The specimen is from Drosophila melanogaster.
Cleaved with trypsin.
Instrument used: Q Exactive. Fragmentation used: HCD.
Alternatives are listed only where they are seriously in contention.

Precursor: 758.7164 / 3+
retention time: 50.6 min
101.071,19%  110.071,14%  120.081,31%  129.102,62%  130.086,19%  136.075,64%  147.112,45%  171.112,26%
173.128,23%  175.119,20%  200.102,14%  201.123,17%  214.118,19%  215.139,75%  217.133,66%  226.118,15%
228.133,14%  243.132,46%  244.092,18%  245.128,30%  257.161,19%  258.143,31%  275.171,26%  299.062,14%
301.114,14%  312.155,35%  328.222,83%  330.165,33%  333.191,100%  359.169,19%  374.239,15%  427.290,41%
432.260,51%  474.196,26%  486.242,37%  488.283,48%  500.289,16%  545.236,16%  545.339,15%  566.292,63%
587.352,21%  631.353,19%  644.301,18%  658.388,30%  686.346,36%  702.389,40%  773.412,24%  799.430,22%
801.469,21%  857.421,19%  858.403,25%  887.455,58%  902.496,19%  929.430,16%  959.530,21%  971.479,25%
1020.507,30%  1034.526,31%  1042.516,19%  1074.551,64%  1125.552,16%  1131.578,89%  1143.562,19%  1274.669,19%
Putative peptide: LGSNKGEIGDATPFNDAVNVQK
Certainty: 99%
Modified residues: none
Intensity explained: 46%
Backbone bonds with an ion: 16 of 21
Taxon: Drosophila melanogaster
Measured neutral mass: 2273.127 Da
Stretches of unproven order: L1-G2, N4-E7, G9-D10
Fragment annotation: 101.071 = immonium Q; 120.081 = immonium F; 129.102 = y1-H2O; 130.086 = y1-NH3; 147.112 = y1; 171.112 = b2; 244.092 = int GDA; 257.161 = y2-H2O; 258.143 = b3; 275.171 = y2; 301.114 = int NDA; 359.169 = int PFN; 374.239 = y3; 474.196 = int PFND; 486.242 = b10^2; 488.283 = y4; 545.236 = int PFNDA; 566.292 = y10^2; 587.352 = y5; 644.301 = int PFNDAV; 658.388 = y6; 686.346 = b7; 773.412 = y7; 799.430 = b8; 887.455 = y8; 971.479 = b10; 1034.526 = y9; 1042.516 = b11; 1125.552 = b12-H2O; 1131.578 = y10; 1143.562 = b12